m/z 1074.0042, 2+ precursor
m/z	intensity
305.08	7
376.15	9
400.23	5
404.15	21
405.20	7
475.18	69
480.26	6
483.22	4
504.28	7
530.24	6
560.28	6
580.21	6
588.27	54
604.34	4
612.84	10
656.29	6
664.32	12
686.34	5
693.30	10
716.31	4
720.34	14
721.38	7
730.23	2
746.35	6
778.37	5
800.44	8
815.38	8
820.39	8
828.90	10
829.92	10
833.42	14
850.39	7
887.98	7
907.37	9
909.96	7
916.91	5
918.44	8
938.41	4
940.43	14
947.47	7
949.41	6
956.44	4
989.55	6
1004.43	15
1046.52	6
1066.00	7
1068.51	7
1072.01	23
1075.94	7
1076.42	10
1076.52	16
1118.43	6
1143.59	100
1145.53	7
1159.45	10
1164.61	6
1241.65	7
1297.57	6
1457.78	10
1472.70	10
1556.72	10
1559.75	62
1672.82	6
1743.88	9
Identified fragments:
* 305.08 = b2
* 376.15 = a3
* 404.15 = b3
* 405.20 = y3
* 475.18 = b4
* 560.28 = a5
* 588.27 = b5
* 612.84 = y11-H2O(2+)
* 720.34 = y6
* 833.42 = y7
* 940.43 = b9-CH4SO
* 947.47 = y8
* 1004.43 = b9
* 1046.52 = y9
* 1143.59 = y10
* 1297.57 = b12-NH3
* 1472.70 = y13
* 1556.72 = b14
* 1559.75 = y14
* 1672.82 = y15
* 1743.88 = y16
Top hit: (ac)-M(ox)DVAISDDVPVNLESVEEK (prob. 99%)
Modified residues: acetylation on the N-terminus and oxidation on M1
Chemical formula: C90H147N21O37S
Bonds covered: 12 of 18
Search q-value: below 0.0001
Measured neutral mass: 2145.994 Da

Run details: The sample comes from Arabidopsis thaliana. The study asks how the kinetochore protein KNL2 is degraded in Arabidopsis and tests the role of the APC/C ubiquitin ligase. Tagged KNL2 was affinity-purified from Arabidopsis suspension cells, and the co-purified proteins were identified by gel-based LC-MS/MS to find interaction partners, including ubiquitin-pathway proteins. Sample conditions: extract: IgG bead affinity purification, in-gel tryptic digest. Cleaved with trypsin. Mass spectrometer: maXis.